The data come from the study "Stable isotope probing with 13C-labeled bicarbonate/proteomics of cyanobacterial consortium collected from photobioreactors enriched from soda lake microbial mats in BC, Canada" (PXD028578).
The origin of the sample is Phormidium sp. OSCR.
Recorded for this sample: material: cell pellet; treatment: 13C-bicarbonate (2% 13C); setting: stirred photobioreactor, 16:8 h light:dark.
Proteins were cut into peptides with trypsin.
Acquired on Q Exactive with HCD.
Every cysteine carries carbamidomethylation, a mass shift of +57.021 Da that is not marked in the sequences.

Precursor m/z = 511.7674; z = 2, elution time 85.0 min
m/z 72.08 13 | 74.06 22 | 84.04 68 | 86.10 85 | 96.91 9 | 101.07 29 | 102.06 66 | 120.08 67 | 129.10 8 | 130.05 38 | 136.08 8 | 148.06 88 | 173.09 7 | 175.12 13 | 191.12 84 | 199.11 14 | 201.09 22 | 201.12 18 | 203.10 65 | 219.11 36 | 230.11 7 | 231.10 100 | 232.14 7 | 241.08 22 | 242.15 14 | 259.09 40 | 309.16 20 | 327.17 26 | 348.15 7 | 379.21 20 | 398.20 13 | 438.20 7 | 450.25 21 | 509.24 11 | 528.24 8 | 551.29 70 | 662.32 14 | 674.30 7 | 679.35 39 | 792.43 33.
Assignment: TEIQTAFGR, 99%
Mods: none
Chemical formula: C44H71N13O15
Matched intensity: 70%
Bonds covered: 7 of 8
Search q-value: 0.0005
Order not shown by the fragments: T1-E2
Interpreted peaks:
m/z 72.08 13 "?" | 74.06 22 "a1" | 84.04 68 "Imm-E-H2O" | 86.10 85 "Imm-L/I" | 96.91 9 "?" | 101.07 29 "Imm-Q" | 102.06 66 "Imm-E" | 120.08 67 "Imm-F" | 129.10 8 "?" | 130.05 38 "?" | 136.08 8 "?" | 148.06 88 "?" | 173.09 7 "int(TA)" | 175.12 13 "y1" | 191.12 84 "int(AF-CO)" | 199.11 14 "?" | 201.09 22 "?" | 201.12 18 "?" | 203.10 65 "a2" | 219.11 36 "int(AF)" | 230.11 7 "int(QT)" | 231.10 100 "b2" | 232.14 7 "y2" | 241.08 22 "?" | 242.15 14 "int(IQ)" | 259.09 40 "?" | 309.16 20 "?" | 327.17 26 "?" | 348.15 7 "?" | 379.21 20 "y3" | 398.20 13 "?" | 438.20 7 "?" | 450.25 21 "y4" | 509.24 11 "?" | 528.24 8 "?" | 551.29 70 "y5" | 662.32 14 "y6-NH3" | 674.30 7 "?" | 679.35 39 "y6" | 792.43 33 "y7".